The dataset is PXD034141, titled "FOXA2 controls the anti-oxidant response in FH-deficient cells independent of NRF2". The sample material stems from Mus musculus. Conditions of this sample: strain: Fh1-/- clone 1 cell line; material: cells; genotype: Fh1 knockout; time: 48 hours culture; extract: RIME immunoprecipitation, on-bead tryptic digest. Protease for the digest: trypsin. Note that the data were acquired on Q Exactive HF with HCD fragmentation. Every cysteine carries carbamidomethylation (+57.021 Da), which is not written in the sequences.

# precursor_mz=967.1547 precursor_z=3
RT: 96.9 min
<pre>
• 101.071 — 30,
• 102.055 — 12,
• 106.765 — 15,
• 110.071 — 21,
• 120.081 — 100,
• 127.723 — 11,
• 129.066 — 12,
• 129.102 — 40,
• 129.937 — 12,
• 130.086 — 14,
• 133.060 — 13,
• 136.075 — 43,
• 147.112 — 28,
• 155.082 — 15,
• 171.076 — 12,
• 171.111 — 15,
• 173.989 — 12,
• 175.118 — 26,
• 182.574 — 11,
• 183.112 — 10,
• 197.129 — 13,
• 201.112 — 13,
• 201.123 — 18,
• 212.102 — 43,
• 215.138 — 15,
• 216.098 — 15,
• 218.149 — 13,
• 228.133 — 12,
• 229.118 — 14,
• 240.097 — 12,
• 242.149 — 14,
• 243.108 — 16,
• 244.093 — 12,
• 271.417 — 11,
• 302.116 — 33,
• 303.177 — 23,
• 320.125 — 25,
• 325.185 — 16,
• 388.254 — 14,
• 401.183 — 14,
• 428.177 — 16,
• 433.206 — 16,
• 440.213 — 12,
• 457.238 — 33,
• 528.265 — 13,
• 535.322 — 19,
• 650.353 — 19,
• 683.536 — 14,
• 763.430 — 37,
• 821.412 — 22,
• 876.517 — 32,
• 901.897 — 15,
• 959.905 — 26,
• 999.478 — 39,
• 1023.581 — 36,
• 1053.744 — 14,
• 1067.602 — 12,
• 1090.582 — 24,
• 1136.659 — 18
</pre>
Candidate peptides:
* SMTVSPSQDPSFSGLNQLFLIDFGLAK 90%
Mods: none | Chemical formula: C131H203N31O41S | Precursor mass error: -1.7 ppm | Matched intensity: 44% | Bond coverage: 10 of 26 | Source protein: Casein kinase I isoform alpha (Csnk1a1, E9Q3W1) | Position in protein: 164-190
Marked peaks: Q immonium (101.071), F immonium (120.081), y(1)-H2O (129.102), y(1)-NH3 (130.086), y(1) (147.112), y(2)-NH3 (201.123), y(2) (218.149), int. GLA (242.149), b(3)-H2O (302.116), b(3) (320.125), y(4) (388.254), b(4)-H2O (401.183), int. PSQD (428.177), int. IDFG (433.206), y(5) (535.322), y(6) (650.353), y(7) (763.430), y(8) (876.517), y(9) (1023.581), y(10) (1136.659)